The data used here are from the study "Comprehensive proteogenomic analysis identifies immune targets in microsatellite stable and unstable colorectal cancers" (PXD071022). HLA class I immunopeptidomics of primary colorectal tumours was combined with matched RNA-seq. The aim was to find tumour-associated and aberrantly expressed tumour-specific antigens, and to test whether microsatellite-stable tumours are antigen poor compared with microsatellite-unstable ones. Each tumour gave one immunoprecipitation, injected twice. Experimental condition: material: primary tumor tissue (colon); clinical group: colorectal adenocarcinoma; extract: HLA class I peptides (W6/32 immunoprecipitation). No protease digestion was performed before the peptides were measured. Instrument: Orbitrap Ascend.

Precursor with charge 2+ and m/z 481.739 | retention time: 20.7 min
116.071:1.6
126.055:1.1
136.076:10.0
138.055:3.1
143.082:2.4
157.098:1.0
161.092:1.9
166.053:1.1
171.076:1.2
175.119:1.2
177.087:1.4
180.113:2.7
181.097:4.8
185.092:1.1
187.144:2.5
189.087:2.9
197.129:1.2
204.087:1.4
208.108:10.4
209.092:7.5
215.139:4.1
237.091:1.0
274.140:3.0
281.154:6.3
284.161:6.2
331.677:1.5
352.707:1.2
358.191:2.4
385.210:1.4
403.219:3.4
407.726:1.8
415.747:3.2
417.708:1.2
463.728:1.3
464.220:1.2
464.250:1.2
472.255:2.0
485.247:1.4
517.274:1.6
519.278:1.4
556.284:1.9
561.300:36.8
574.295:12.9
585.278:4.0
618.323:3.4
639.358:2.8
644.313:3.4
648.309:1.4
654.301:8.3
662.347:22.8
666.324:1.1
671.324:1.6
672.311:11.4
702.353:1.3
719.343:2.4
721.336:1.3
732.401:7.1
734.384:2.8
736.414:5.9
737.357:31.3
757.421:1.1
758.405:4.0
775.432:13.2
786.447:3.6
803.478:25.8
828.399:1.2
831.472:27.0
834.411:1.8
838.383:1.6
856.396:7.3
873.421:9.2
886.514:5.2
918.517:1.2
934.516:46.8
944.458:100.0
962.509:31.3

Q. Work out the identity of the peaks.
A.
  177.087 y2 +SA
  274.140 y3 +P
  517.274 y5 +RS
  574.295 y6 +G
  737.357 y7 +Y
  834.411 y8 +P
  417.708 y8 2+
  873.421 b8
  556.284 y6-H2O
  719.343 y7-H2O
  208.108 b2-H2O
  209.092 b2-NH3
  585.278 b5-NH3
  671.324 b6-H2O
  672.311 b6-NH3
  856.396 b8-NH3
  136.076 imm(Y)

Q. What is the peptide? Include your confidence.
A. QPYGRSPSA (almost certain)
Apparently also in the isolation window: STITPTSTR (2+, m/z 482.26): y1 175.119, b2 189.087, b4 403.219, y5 561.300, y6 662.347, y7 775.432